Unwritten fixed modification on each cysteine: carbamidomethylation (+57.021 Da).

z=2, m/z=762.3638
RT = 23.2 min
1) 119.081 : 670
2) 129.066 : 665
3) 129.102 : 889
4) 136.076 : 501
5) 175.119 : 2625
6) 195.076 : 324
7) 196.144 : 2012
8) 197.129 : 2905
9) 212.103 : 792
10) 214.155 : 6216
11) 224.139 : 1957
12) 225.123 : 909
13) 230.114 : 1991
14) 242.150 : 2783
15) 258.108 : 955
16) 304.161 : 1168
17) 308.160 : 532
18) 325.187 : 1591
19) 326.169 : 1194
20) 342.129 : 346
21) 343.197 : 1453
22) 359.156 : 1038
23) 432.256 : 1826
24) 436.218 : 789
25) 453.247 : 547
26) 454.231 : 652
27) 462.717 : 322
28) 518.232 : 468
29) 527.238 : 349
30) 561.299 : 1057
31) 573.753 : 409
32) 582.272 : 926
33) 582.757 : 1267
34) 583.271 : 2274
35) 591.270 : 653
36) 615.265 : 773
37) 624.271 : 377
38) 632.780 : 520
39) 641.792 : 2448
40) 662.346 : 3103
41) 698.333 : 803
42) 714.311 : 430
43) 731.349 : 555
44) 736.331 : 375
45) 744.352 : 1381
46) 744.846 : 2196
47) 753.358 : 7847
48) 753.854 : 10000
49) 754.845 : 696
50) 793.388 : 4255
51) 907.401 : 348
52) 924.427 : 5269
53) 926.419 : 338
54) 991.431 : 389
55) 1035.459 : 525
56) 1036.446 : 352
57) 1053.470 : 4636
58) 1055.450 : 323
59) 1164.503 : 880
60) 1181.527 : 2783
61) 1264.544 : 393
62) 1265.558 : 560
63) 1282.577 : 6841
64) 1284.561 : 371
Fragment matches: y1 at 175.119, int. TQ-H2O at 212.103, a2 at 214.155, b2-H2O at 224.139, b2-NH3 at 225.123, int. TQ at 230.114, b2 at 242.150, int. QE at 258.108, y2 at 304.161, b3-H2O at 325.187, b3-NH3 at 326.169, b3 at 343.197, int. TQE at 359.156, y3 at 432.256, b4-H2O at 453.247, b4-NH3 at 454.231, y7^2+ at 462.717, y8-H2O^2+ at 518.232, y8^2+ at 527.238, y4 at 561.299, y9-NH3^2+ at 582.757, b5-NH3 at 583.271, y9^2+ at 591.270, y10-H2O^2+ at 632.780, y10^2+ at 641.792, y5 at 662.346, y11^2+ at 698.333, b6-NH3 at 714.311, parent-H2O^2+ at 753.358, parent-NH3^2+ at 753.854, y6 at 793.388, y7-NH3 at 907.401, y7 at 924.427, y8-H2O at 1035.459, y8-NH3 at 1036.446, y8 at 1053.470, y9-NH3 at 1164.503, y9 at 1181.527, y10-NH3 at 1265.558, y10 at 1282.577
Proposed peptide: QLTQEMMTEKER (confidence 99%)
PTMs: none | Elemental formula: C61H106N18O23S2 | Error: +0.7 ppm | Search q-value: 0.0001 | Taxon: Mus musculus | Order taken from the database: none

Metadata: The sample was obtained from Mus musculus. Sample details: strain: B16F10; material: cells; genotype: stable expression of TurboID-MFN2; extract: streptavidin pull-down of biotinylated proteins. The proteins were cleaved with trypsin. The mass spectrometer used was Q Exactive, with HCD as the fragmentation method.